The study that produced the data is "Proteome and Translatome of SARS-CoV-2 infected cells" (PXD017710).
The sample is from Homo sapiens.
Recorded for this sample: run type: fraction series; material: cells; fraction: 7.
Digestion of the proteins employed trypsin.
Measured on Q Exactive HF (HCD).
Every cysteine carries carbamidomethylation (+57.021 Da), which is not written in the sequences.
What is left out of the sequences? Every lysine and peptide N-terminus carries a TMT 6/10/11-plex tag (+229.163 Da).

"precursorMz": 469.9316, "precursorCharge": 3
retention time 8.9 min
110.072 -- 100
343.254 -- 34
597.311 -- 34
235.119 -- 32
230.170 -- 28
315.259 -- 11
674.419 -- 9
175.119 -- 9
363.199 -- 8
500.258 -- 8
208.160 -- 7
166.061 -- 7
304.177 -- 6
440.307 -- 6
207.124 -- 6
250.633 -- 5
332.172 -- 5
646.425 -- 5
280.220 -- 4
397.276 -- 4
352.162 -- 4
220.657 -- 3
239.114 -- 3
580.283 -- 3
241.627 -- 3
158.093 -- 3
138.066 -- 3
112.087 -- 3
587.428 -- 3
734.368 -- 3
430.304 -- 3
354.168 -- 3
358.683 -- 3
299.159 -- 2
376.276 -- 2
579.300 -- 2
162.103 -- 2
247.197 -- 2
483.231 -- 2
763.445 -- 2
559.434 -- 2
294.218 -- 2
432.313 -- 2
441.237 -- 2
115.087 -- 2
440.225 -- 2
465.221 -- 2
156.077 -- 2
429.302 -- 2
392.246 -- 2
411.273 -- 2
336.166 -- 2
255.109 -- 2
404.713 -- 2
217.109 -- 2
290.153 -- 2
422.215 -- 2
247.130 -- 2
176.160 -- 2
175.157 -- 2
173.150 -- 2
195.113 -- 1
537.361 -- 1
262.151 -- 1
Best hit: IPPHHPHTSR
How sure: secure
PTMs: only the fixed ones
Calculated mass: 1406.7734 Da
Mass error: -0.3 ppm
Explained intensity: 79%
Bonds covered: 9 of 9
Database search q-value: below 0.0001
Neutral mass: 1406.773 Da
Order not fixed by the main ion series: none
Explained peaks:
m/z 175.119: y1+
m/z 262.151: y2+
m/z 363.199: y3+
m/z 500.258: y4+
m/z 250.633: y4++
m/z 597.311: y5+
m/z 299.159: y5++
m/z 734.368: y6+
m/z 343.254: b1+
m/z 440.307: b2+
m/z 537.361: b3+
m/z 674.419: b4+
m/z 158.093: y1-NH3+
m/z 483.231: y4-NH3+
m/z 241.627: y4-H2O++
m/z 579.300: y5-H2O+
m/z 580.283: y5-NH3+
m/z 290.153: y5-H2O++
m/z 358.683: y6-H2O++
m/z 315.259: a1+
m/z 646.425: a4+
m/z 195.113: internal-PP
m/z 207.124: internal-PH-CO
m/z 235.119: internal-PH
m/z 239.114: internal-HT
m/z 332.172: internal-PPH
m/z 336.166: internal-PHT
m/z 110.072: imm(H)
m/z 112.087: imm(R-NH3)
m/z 230.170: intact tag